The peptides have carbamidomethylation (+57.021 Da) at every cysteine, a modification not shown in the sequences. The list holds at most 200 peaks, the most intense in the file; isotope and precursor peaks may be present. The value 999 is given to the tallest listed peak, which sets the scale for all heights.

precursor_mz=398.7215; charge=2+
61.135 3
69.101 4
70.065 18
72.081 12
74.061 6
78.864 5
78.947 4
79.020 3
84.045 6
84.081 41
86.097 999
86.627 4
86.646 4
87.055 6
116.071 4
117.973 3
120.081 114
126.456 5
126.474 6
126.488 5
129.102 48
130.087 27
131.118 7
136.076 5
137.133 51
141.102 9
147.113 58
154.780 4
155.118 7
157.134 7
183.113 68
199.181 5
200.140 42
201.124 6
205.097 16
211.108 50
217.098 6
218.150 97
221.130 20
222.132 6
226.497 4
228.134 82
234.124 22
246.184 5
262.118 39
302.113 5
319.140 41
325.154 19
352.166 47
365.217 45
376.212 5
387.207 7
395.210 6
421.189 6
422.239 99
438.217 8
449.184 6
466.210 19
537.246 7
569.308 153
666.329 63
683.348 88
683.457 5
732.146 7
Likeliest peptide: INFGFAK - very strong, 99%
Elemental formula: C39H57N9O9; Calculated mass: 795.4279 Da; Precursor mass error: +0.7 ppm; Share of listed intensity explained: 85%; Bonds covered: 6 of 6; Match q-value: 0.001; Source protein: glutamine--tRNA ligase (SMACR_03036, A0A8S8ZTZ8); Taxon: Sordaria macrospora; Peptide ends: one end was not made by the enzyme; Order not shown by the fragments: none
Explained peaks: 84.081 is imm K-NH3, 86.097 is imm L/I, 87.055 is imm N, 120.081 is imm F, 129.102 is y(1)-H2O, 130.087 is y(1)-NH3, 147.113 is y(1), 200.140 is a(2), 201.124 is y(2)-NH3, 205.097 is int. FG, 211.108 is b(2)-NH3, 218.150 is y(2), 228.134 is b(2), 234.124 is int. NF-CO, 262.118 is int. NF, 319.140 is int. NFG, 352.166 is int. FGF, 365.217 is y(3), 422.239 is y(4), 466.210 is int. NFGF, 569.308 is y(5), 666.329 is y(6)-NH3, 683.348 is y(6)

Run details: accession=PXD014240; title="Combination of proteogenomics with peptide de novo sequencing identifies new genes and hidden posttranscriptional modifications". Species sampled: Sordaria macrospora. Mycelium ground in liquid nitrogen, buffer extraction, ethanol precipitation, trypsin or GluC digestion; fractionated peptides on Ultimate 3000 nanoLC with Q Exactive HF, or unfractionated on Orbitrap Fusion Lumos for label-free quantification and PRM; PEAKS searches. Sample conditions: strain: R19027 (wild type); genotype: wild type; genome: PRJNA391581; material: mycelium; time: 7 days; medium: BMM liquid medium; method: trypsin digestion, pH 8. Peptides were produced with trypsin as the protease.